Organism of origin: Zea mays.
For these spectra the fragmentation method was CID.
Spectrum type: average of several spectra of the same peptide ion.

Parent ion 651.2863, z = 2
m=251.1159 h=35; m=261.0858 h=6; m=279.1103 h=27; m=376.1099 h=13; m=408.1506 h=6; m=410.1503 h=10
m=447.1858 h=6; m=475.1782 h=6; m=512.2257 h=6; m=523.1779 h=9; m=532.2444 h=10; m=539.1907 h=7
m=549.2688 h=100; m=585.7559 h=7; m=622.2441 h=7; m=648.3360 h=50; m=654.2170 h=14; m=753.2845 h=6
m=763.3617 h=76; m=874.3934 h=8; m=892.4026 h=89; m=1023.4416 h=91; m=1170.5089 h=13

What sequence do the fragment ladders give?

At charge 2+, a precursor m/z of 651.2863 gives a neutral mass of 1300.558 Da.

y fragments, read from the C-terminus, starting with one water and one proton (19.018):
y? 549.2688: +530.2510 = a stretch of undetermined residues
y? 648.3360: +99.0672 = V
y? 763.3617: +115.0257 = D
y? 892.4026: +129.0409 = E
y? 1023.4416: +131.0390 = M
y? 1170.5089: +147.0673 = F
End of the y ladder to MH+: 131.06 = M

Beginning at a proton (1.007), read the b ions from the N-terminus:
b2 279.1103: +278.1030 = tentatively D + Y, or F + M, order unknown
b3 410.1503: +131.0400 = M
b4 539.1907: +129.0404 = E
b5 654.2170: +115.0263 = D
b6 753.2845: +99.0675 = V
Whole peptide (MH+, less water) minus the last b ion: 530.27 = a stretch of undetermined residues

That gives MFMEDV[530.2510]; these steps do not settle the rest.

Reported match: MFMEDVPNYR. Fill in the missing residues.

530.2510: PNYR, 530.260 by calculation
Total: 1300.558 Da calculated, 1300.558 Da from the precursor.

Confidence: 0.99
Assigned peaks:
a2: 251.12
int ME: 261.09
b2: 279.11
int MED: 376.11
int FME: 408.15
b3: 410.15
int MEDV: 475.18
y8(2+): 512.23
int FMED: 523.18
y4-17: 532.24
b4: 539.19
y4: 549.27
y9(2+): 585.76
y5: 648.34
b5: 654.22
b6: 753.28
y6: 763.36
y7-18: 874.39
y7: 892.40
y8: 1023.44
y9: 1170.51